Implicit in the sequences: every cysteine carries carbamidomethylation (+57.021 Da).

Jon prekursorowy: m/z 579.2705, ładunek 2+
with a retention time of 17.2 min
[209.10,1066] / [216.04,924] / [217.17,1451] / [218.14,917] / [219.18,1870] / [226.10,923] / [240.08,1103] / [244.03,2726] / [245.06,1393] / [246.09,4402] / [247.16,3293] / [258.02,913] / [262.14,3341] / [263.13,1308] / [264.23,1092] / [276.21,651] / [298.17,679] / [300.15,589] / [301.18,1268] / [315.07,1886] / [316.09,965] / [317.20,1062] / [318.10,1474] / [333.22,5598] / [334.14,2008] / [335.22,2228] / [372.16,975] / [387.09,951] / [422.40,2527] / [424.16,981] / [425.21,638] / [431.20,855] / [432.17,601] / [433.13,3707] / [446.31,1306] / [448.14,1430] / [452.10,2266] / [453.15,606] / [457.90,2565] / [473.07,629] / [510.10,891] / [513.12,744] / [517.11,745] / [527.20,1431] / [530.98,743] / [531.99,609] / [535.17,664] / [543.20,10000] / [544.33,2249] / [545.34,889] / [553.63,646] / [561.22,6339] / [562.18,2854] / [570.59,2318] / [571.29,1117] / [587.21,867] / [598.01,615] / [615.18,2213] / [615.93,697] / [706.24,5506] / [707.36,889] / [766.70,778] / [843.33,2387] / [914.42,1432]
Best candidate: NEAHYPAEAR
Assignment confidence: confident, 99%
Modifications: none; Elemental formula: C49H72N16O17; Explained intensity: 42%; Backbone bonds with an ion: 6 of 9; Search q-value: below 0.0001; Protein: Uncharacterized protein YhcC (yhcC, P54587); Residues: 46-55; Measured neutral mass: 1156.526 Da; Residues the ladder does not order: N1-E2, A7-E8, A9-R10
Assigned peaks:
246.09,y2
446.31,y4
543.20,y5
706.24,y6
843.33,y7
422.40,y7++
914.42,y8
457.90,y8++
244.03,b2
315.07,b3
452.10,b4
615.18,b5
226.10,b2-H2O
298.17,b3-NH3
216.04,a2
424.16,a4
587.21,a5
453.15,b4 isotope
544.33,y5 isotope
707.36,y6 isotope

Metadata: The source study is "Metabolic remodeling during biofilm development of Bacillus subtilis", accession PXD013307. The material is from Bacillus subtilis subsp. subtilis NCIB 3610 = ATCC 6051 = DSM 10. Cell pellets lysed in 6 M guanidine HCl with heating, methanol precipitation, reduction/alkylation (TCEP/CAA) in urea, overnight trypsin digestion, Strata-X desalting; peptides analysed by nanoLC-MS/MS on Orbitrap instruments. Proteolysis was carried out with trypsin. The peptide ions were fragmented by HCD. Fragments were measured at unit resolution, so match them within 0.5 m/z.